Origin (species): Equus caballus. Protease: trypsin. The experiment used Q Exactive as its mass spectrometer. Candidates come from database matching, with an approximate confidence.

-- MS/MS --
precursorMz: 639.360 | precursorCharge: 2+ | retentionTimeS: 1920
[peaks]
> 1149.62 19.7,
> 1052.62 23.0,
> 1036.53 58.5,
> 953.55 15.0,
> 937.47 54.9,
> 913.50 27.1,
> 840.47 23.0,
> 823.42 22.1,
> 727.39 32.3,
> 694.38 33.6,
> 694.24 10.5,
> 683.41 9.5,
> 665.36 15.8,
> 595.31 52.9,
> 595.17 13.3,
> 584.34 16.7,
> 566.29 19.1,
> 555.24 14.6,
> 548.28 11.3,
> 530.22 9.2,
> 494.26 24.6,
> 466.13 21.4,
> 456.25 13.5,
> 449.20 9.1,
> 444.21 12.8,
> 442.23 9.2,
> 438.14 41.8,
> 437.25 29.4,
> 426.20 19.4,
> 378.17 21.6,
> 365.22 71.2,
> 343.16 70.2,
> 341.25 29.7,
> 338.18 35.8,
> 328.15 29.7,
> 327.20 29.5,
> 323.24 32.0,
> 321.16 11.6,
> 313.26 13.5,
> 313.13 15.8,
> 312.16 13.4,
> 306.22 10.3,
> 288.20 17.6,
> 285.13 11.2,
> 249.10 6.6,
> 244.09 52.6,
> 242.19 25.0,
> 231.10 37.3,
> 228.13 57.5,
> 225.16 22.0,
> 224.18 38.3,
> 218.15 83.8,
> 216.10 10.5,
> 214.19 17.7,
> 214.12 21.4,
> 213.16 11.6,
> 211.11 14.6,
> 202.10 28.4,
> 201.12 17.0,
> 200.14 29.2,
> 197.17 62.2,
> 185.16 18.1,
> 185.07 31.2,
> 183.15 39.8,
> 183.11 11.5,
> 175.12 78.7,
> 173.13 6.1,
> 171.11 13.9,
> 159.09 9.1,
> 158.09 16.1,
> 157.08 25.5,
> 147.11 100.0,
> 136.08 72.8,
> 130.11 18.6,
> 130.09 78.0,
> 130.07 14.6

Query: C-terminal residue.
K, lysine.

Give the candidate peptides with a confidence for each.
KLVNEVTEFAK (99%)

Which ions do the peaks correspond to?
130.09: y1-17, 147.11: y1, 200.14: y2-18, 201.12: y2-17, 214.19: a2, 218.15: y2, 224.18: b2-18, 225.16: b2-17, 242.19: b2, 313.26: a3, 323.24: b3-18, 327.20: internal LVN, 341.25: b3, 343.16: internal VNE, 365.22: y3, 378.17: internal TEF, 442.23: internal VNEV, 444.21: internal NEVT, 449.20: internal TEFA, 456.25: internal LVNE, 494.26: y4, 584.34: b5, 595.31: y5, 683.41: b6, 694.38: y6, 823.42: y7, 913.50: b8, 937.47: y8, 1036.53: y9, 1149.62: y10

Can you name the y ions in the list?
y1, y2, y3, y4, y5, y6, y7, y8, y9 and y10.